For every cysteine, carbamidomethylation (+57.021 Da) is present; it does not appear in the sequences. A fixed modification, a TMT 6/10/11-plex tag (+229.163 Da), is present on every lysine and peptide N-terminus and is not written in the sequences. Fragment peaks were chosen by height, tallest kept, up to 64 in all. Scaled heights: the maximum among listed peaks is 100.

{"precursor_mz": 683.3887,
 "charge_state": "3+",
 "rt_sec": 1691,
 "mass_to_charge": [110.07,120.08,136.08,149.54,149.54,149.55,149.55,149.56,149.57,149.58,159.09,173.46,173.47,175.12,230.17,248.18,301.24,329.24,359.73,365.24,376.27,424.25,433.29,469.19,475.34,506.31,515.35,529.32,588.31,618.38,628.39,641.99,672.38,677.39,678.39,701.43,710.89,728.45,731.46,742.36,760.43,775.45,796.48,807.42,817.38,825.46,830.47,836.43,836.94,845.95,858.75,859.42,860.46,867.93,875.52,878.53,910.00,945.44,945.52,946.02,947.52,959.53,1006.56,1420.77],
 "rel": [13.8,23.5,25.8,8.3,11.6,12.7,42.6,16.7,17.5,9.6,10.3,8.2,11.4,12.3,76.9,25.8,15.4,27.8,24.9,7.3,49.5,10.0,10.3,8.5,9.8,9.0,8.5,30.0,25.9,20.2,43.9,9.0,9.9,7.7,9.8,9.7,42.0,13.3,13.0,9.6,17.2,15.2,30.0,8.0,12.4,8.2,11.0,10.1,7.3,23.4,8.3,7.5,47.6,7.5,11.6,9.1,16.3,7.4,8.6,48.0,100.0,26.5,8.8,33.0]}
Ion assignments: 376.27 -> y1 | 359.73 -> y3++ | 424.25 -> y4++ | 1420.77 -> y9 | 710.89 -> y9++ | 760.43 -> y10++ | 860.46 -> y12++ | 329.24 -> b1 | 529.32 -> b3 | 628.39 -> b4 | 796.48 -> b6 | 959.53 -> b7 | 836.94 -> b12++ | 515.35 -> y2-NH3 | 701.43 -> y3-NH3 | 830.47 -> y4-NH3 | 301.24 -> a1 | 677.39 -> precursor-H2O+++ | 136.08 -> imm. Y | 159.09 -> imm. W | 230.17 -> intact tag
Potential peptides:
#1 VAEVPAYLEEWRK [secure, 99%]
Elemental formula: C90[13C]8H152N20[15N]2O25
Intensity explained: 45%
Bond coverage: 8 of 12
Protein: Putative FMN binding protein (CTHT_0043080, G0SAQ1)
Residues the ladder does not order: A2-E3, P5-A6, L8-E9, W11-R12

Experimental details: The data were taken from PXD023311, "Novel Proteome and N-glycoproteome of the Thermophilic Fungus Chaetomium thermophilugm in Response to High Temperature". The sample is from Thermochaetoides thermophila. Sample details: strain: CGMCC 3.17990; material: mycelium; medium: CCM medium; time: 3 days growth; temperature: 30, 50 and 55 °C mixed in one TMT set; fraction: 7. Digested with trypsin. For these measurements the instrument was Q Exactive Plus and fragmentation was done by HCD.